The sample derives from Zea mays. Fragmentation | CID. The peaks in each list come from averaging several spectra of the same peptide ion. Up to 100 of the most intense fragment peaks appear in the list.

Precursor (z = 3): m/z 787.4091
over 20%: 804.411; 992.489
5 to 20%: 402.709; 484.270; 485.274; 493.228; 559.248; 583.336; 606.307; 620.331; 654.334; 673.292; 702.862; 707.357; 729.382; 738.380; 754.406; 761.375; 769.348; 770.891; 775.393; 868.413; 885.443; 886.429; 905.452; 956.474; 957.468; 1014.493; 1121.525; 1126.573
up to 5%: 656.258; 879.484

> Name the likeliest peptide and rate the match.
GQEMLNLVAGLLESTPTISSGSR
How sure: confident
Close rivals: none found

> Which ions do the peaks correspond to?
| m/z | ion |
|---|---|
| 804.411 | y8 |
| 992.489 | y10 |
| 905.452 | y9 |
| 493.228 | y5 |
| 957.468 | b9 M+1 |
| 956.474 | b9 |
| 402.709 | y8++ |
| 559.248 | b5 |
| 885.443 | b8 |
| 738.380 | y15++ |
| 707.357 | y7 |
| 1121.525 | y11 |
| 1126.573 | b11 |
| 606.307 | y6 |
| 769.348 | b7-NH3 |
| 868.413 | b8-NH3 |
| 729.382 | y15-H2O++ |
| 702.862 | y14++ |
| 673.292 | b6 |
| 656.258 | b6-NH3 |